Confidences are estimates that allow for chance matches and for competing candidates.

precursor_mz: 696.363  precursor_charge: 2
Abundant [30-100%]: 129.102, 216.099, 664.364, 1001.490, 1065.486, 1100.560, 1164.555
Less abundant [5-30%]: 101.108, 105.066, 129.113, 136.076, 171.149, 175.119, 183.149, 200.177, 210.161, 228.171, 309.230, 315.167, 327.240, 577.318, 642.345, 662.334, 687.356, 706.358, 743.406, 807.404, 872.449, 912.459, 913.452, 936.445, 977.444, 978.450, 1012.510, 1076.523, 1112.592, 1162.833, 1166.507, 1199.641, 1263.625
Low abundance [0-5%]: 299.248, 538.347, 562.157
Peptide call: KVVEETELM(ox)AAR
Assignment confidence: 0.99
Mods: oxidation on M9
Molecular formula: C58H102N16O21S
Theoretical neutral mass: 1390.7126 Da
Explained intensity: 62%
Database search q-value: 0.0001
Protein: Small ribosomal subunit protein mS23 (RSM25, P40496)
Organism: Saccharomyces cerevisiae
Observed mass: 1390.711 Da
Order taken from the database: L8-A11
Fragment ions: 101.108 (a1); 129.113 (imm. R); 175.119 (y1); 200.177 (a2); 210.161 (b2-H2O); 228.171 (b2); 299.248 (a3); 309.230 (b3-H2O); 327.240 (b3); 577.318 (y5); 664.364 (parent-CH4SO²⁺); 687.356 (parent-H2O²⁺); 706.358 (y6); 743.406 (y7-CH4SO); 807.404 (y7); 872.449 (y8-CH4SO); 936.445 (y8); 1001.490 (y9-CH4SO); 1065.486 (y9); 1100.560 (y10-CH4SO); 1164.555 (y10); 1263.625 (y11)

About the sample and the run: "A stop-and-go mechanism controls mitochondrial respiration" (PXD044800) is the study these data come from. The sample derives from Saccharomyces cerevisiae. Conditions of this sample: material: mitochondria. The sample was digested using trypsin. Note that the instrument was Orbitrap Exploris 480.